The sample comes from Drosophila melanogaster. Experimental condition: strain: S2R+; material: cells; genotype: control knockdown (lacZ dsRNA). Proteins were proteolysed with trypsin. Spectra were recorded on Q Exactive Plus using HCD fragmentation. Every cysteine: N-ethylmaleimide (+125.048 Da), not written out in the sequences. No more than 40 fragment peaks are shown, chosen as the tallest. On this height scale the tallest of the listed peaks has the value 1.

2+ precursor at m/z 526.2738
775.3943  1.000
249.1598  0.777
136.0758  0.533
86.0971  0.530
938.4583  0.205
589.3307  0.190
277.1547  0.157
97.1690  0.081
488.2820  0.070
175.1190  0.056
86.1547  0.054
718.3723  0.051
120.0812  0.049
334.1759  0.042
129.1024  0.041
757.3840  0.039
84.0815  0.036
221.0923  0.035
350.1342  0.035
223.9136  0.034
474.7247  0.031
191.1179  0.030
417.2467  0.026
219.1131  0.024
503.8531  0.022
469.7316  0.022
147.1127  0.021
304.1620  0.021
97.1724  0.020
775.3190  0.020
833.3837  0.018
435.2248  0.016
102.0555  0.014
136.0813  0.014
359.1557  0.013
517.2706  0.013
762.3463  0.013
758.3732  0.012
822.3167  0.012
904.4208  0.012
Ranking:
#1 LYGETAIER	high
Modifications: none | Elemental formula: C46H74N12O16 | Monoisotopic mass: 1050.5346 Da | Share of listed intensity explained: 88% | Protein: Bifunctional glutamate/proline--tRNA ligase (GluProRS, P28668) | Neutral mass: 1050.533 Da
Assigned peaks: {"L/I immonium": 86.0971, "E immonium": 102.0555, "Y immonium": 136.0758, "y1": 175.1190, "YG internal": 221.0923, "a2": 249.1598, "b2": 277.1547, "y2": 304.1620, "b3": 334.1759, "YGE internal": 350.1342, "GETA internal": 359.1557, "y3": 417.2467, "y8²⁺": 469.7316, "y4": 488.2820, "p-H2O²⁺": 517.2706, "y5": 589.3307, "y6": 718.3723, "y7-H2O": 757.3840, "y7-NH3": 758.3732, "y7": 775.3943, "y8": 938.4583}